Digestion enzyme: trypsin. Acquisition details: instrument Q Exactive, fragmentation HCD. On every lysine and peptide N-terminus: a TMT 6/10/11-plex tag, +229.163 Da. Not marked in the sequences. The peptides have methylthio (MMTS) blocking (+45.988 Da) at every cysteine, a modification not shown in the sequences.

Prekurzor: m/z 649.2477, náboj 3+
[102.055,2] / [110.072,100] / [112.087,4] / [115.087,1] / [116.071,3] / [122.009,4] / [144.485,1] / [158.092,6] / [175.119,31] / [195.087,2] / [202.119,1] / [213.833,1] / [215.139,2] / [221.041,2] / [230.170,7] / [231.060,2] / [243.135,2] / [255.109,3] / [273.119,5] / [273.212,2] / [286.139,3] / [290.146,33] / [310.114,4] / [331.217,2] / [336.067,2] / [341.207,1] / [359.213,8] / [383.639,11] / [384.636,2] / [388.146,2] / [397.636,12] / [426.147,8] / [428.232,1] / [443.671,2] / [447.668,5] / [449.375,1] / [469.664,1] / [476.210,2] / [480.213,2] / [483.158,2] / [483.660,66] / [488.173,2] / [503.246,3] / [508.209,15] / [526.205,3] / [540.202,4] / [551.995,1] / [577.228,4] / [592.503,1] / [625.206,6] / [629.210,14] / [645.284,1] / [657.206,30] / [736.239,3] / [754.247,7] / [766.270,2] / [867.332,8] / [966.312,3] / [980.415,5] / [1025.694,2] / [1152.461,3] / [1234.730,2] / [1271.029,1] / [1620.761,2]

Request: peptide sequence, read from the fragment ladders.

With a charge of 3+, the precursor at m/z 649.2477 amounts to 1944.721 Da as a neutral molecule.

y series (read from the C-terminus; start 19.018, water plus a proton):
y1 175.119: +156.101 = R
y2 290.146: +115.027 = D
y ion 476.210: +186.064 = a mass that would fit W, or A + D, or E + G
y ion 625.206: +148.996 = C(+45.99)
y ion 754.247: +129.041 = E
y ion 867.332: +113.085 = L/I
y ion 980.415: +113.083 = L/I
y ion 1152.461: +172.046 = a mass that would fit D + G
Remaining mass between the last y ion and MH+: 793.27 = residues not identified by this step

The b ions, taken from the N-terminus, build up from a proton (1.007):
b1 359.213: +358.206 = E with the terminal +229.16
b2 508.209: +148.996 = C(+45.99)
b3 657.206: +148.997 = C(+45.99)
b ion 966.312: +309.106 = residues not identified by this step

b 657.206 plus y 1152.461 differs from the neutral mass plus two protons by 137.07 = H

Together the steps give ECCH(172.046 Da)LLEC(186.064 Da)DR, with each open stretch written as its mass. L = Leu or Ile.

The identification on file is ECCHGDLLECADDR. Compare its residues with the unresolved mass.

172.046: GD, 172.048 by calculation
186.064: AD, 186.064 by calculation
Total: 1944.717 Da calculated, 1944.721 Da from the precursor.

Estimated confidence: near certain, 99%
Peak annotations: 102.055 [E immonium]; 110.072 [H immonium]; 112.087 [R-NH3 immonium]; 158.092 [y1-NH3+]; 175.119 [y1+]; 195.087 [internal HG]; 215.139 [internal LE-CO]; 221.041 [internal CA]; 230.170 [intact tag]; 231.060 [internal DD]; 243.135 [internal LE]; 273.119 [y2-NH3+]; 286.139 [internal GDL]; 290.146 [y2+]; 310.114 [internal HGD]; 331.217 [a1+]; 336.067 [internal CAD]; 359.213 [b1+]; 388.146 [y3-NH3+]; 397.636 [b4++]; 426.147 [b5++]; 476.210 [y4+]; 480.213 [a2+]; 483.660 [b6++]; 508.209 [b2+]; 540.202 [b7++]; 625.206 [y5+]; 629.210 [a3+]; 657.206 [b3+]; 736.239 [y6-H2O+]; 754.247 [y6+]; 867.332 [y7+]; 966.312 [b6+]; 980.415 [y8+]; 1152.461 [y10+]